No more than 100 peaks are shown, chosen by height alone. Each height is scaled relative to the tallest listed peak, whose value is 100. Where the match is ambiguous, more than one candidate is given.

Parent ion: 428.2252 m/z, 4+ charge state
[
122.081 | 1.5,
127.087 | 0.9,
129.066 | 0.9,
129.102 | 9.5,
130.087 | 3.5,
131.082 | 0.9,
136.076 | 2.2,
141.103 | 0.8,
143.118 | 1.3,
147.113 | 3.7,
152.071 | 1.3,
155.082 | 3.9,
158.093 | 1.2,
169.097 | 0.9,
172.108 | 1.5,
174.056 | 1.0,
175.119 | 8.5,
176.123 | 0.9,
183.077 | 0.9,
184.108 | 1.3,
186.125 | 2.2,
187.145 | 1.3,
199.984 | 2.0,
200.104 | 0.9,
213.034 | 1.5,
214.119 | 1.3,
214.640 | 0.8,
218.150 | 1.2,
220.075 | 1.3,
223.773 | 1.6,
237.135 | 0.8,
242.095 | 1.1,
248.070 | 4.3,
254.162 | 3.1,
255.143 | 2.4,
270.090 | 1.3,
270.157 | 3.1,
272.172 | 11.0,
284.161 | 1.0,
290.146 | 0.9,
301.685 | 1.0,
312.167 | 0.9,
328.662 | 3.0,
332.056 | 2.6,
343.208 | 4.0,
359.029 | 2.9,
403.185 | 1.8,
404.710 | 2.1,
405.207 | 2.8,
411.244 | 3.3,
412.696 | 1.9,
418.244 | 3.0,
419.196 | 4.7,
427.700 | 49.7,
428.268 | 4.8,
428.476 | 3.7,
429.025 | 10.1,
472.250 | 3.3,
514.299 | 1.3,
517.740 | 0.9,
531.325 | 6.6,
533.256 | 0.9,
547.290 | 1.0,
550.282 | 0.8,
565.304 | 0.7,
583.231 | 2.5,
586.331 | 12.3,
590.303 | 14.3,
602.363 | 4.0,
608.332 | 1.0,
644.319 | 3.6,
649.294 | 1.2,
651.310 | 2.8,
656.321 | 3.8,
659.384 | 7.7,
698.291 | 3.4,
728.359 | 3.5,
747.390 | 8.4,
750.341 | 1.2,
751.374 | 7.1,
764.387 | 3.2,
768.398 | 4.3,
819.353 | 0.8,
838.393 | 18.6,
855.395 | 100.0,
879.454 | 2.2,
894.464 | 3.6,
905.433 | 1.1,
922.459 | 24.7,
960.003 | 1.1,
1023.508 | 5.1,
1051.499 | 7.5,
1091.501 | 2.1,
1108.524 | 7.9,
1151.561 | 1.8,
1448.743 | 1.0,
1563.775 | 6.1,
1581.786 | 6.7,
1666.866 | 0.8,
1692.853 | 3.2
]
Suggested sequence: [+43.0058]-NRPRPSGNEGAIRDK, 80%; or none of these, 20%
Neutral mass: 1708.872 Da
Peaks accounted for: b8 922.459; y1-H2O 129.102; b10 1108.524; y6 659.384; b9 1051.499; y4 531.325; b14 1563.775; a9 1023.508; y14-NH3^2 768.398; y5 602.363; y1 147.113; a8 894.464; y1-NH3 130.087; y3 418.244; b7^2 404.710; b10-NH3 1091.501; y4-NH3 514.299; b8-NH3 905.433; b13 1448.743; y5^2 301.685; b4^2 284.161; b9-NH3^2 517.740; b4-NH3 550.282

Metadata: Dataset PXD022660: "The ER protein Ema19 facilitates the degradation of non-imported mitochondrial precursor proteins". The study's record names Chlamydomonas reinhardtii and Saccharomyces cerevisiae. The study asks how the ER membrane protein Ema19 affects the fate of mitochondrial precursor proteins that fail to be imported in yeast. Sample conditions: material: cell lysate; medium: full medium with 2% glucose; extract: GFP-Trap co-immunoprecipitation, on-bead tryptic digest. The digest was prepared with trypsin. MS instrument: Q Exactive HF. Where isotope peaks gave a fragment's charge, it was converted to its singly charged m/z.